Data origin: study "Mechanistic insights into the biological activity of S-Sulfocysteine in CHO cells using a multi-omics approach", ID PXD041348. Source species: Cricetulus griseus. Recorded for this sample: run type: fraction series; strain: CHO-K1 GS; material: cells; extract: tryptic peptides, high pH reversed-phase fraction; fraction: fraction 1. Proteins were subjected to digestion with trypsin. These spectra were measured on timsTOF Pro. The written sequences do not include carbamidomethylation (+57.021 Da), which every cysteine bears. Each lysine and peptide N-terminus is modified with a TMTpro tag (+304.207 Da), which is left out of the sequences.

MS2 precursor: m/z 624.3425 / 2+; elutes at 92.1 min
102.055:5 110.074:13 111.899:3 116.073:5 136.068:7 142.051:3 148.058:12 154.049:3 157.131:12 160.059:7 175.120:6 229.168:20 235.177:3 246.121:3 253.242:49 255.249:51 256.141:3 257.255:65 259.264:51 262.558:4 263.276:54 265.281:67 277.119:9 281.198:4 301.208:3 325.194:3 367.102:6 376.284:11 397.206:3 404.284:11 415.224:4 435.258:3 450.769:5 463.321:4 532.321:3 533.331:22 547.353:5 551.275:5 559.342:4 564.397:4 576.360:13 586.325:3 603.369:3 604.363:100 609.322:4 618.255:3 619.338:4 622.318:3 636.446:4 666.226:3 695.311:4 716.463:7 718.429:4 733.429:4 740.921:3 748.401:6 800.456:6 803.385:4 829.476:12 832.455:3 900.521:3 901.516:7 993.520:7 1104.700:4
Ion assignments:
148.058 → y1
404.284 → b1
533.331 → b2
604.363 → b3
829.476 → b5
900.521 → b6
376.284 → a1
576.360 → a3
102.055 → immonium E
Candidate: VEAPQALSE
Reliability: probable, 95%
Mods: only the fixed ones | Molecular formula: C48[13C]7H91N11[15N]2O19 | Calculated mass: 1246.6730 Da | Precursor error: -2.0 ppm | Explained intensity: 25% | Measured neutral mass: 1246.670 Da | Specificity: one end was not made by the enzyme | Order taken from the database: P4-Q5, L7-S8